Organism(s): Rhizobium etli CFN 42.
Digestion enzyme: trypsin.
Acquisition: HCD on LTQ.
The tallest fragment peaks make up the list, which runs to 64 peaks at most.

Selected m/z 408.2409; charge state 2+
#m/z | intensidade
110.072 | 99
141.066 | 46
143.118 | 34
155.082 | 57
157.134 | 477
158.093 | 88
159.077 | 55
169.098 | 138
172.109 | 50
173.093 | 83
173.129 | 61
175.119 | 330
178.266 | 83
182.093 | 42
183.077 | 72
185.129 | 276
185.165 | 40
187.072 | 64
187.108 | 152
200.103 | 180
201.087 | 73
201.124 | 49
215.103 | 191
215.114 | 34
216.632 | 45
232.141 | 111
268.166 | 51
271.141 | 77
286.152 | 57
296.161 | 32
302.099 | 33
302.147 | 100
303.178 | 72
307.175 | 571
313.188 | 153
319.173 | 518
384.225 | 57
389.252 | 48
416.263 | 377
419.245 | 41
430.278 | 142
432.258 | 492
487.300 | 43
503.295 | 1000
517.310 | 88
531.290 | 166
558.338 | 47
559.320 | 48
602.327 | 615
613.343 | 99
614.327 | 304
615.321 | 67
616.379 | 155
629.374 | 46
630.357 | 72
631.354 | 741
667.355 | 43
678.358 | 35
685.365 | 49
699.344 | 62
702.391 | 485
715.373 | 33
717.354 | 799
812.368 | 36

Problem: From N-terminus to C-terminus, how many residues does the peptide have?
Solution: It has 8 residues.

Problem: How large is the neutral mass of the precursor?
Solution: The expression (m/z − 1.00728) × 2 evaluates to 814.467 Da.

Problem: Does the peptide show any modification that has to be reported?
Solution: No, none.

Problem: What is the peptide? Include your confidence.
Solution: LAQAISGR
Reliability: confident

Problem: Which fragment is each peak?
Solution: 157.134 = a2, 158.093 = y1-NH3, 172.109 = internal AQ-CO, 173.129 = internal IS-CO, 175.119 = y1, 185.129 = b2, 200.103 = internal AQ, 201.124 = internal IS, 215.114 = y2-NH3, 216.632 = y4 2+, 232.141 = y2, 271.141 = internal AQA, 296.161 = b3-NH3, 302.147 = y3-NH3, 307.175 = y6-H2O 2+, 313.188 = b3, 319.173 = y3, 384.225 = b4, 432.258 = y4, 503.295 = y5, 613.343 = y6-H2O, 614.327 = y6-NH3, 631.354 = y6, 685.365 = y7-NH3, 702.391 = y7

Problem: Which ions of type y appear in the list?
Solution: y1, y2, y3, y4, y5, y6 and y7.

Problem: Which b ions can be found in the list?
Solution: b2, b3 and b4.

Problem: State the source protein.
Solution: Glycerol-3-phosphate dehydrogenase [NAD(P)+] (gpsA, Q2K3D8), residues 163 to 170.

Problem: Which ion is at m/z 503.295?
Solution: Peak m/z 503.295 -> y5: the last 5 residues (AISGR), charge 1+.